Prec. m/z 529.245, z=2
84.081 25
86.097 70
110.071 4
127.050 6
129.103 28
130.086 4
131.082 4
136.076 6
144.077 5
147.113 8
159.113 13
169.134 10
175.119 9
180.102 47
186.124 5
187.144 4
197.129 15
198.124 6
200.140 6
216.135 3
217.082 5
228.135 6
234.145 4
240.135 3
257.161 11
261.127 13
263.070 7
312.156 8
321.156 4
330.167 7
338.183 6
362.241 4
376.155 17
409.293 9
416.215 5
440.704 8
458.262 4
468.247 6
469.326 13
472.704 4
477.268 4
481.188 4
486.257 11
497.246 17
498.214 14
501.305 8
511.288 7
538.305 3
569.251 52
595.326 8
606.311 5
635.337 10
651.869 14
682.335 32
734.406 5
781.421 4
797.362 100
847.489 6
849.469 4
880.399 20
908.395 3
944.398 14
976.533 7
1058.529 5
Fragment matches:
y1: 175.12
y2: 338.18
y3: 498.21
y4: 569.25
y5: 682.34
y6: 797.36
y7: 944.40
y7 2+: 472.70
b2: 261.13
b3: 376.16
y2-NH3: 321.16
y3-NH3: 481.19
y7-CH4SO: 880.40
y7-CH4SO 2+: 440.70
b2-CH4SO: 197.13
b3-CH4SO: 312.16
parent-CH4SO 2+: 497.25
int(M(+15.99)D): 263.07
imm L/I: 86.10
imm Y: 136.08
Putative peptide: LM(+15.99)DIAC(+57.02)YR
How sure: secure, 99%
Runners-up: none close
Modifications: oxidation on M2 and carbamidomethylation on C6; Calculated monoisotopic mass: 1056.4732 Da; Cleavages seen: 7 of 7; Precursor neutral mass: 1056.475 Da; Residues the ladder does not order: none

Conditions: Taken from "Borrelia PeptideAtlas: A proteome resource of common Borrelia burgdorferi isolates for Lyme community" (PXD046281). The sample was obtained from Borreliella burgdorferi.